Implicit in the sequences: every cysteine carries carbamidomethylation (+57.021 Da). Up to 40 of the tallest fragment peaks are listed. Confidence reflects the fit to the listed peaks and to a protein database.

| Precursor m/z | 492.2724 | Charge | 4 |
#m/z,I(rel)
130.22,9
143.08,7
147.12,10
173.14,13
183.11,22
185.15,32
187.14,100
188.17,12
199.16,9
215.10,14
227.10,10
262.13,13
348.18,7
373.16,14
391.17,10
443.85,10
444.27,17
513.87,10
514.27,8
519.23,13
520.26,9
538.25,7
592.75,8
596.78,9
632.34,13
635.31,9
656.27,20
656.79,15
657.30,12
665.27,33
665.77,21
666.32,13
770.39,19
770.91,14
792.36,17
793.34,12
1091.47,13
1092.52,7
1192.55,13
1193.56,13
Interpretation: TLLVPIHTDALCLKEDK
Conf.: 99%
Formula: C87H148N22O27S
Mass error: -0.0 ppm
Explained intensity: 56%
Cleavages seen: 11 of 16
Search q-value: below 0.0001
Source protein: Uncharacterized protein (Tery_1093, Q116W5)
Protein's organism: Trichodesmium erythraeum
Neutral mass: 1965.060 Da
Residues whose order the peaks leave open: T1-L2, L3-V4, P5-I6, D9-L11
Explained peaks:
147.12 y1
187.14 a2
215.10 b2
262.13 y2
373.16 y3-H2O
391.17 y3
443.85 y11^3
513.87 y13^3
519.23 y4
538.25 y9-NH3^2
596.78 y10^2
632.34 y5
656.27 y11-H2O^2
665.27 y11^2
770.39 y13^2
792.36 y6
1091.47 y9
1092.52 y9 13C
1192.55 y10

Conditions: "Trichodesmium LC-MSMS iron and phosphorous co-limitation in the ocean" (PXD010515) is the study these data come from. The biological source of the sample is Trichodesmium erythraeum IMS101. Sample conditions: strain: IMS101. The protease here was trypsin. The experiment used Orbitrap Fusion as its mass spectrometer. Fragment tolerance: 0.5 m/z.